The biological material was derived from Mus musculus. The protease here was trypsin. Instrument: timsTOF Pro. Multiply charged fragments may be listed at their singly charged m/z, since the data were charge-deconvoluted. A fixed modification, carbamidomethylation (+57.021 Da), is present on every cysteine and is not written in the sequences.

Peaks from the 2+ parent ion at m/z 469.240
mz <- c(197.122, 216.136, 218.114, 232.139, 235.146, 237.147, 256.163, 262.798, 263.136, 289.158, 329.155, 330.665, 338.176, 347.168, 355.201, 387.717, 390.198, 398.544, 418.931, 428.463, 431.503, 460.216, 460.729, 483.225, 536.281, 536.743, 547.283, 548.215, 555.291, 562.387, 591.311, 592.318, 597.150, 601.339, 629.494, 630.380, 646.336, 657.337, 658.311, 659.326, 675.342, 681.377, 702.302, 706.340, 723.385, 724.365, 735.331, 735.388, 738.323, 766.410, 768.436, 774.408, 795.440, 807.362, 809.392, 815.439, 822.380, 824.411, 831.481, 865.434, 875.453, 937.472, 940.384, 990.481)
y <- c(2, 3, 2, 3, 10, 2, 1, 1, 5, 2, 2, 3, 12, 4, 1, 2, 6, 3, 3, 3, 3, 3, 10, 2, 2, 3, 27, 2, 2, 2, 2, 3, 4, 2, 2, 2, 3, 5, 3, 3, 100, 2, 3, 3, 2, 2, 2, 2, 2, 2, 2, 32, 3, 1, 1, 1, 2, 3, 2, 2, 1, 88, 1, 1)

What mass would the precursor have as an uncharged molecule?
Subtract 1.00728 from the m/z and multiply the result by 2: 936.465 Da.

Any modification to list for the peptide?
Yes. The peptide carries the following: lactylation on K4.

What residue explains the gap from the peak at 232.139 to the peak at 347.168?
That is a gap of 115.029, so it matches aspartate (D) (residue mass 115.027).

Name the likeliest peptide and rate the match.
{"YVQK(lac)DGR": "probable, 90%"}

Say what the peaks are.
  232.14 y2
  347.17 y3
  547.28 y4
  675.34 y5
  338.18 y5^2+
  774.41 y6
  263.14 b2
  591.31 b4
  706.34 b5
  329.16 y3-H2O
  657.34 y5-H2O
  658.31 y5-NH3
  235.15 a2
  460.73 precursor-NH3^2+
  937.47 precursor

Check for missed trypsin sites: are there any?
No, none.

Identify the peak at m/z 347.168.
m/z 347.168 is y3: the last 3 residues (DGR), charge 1+.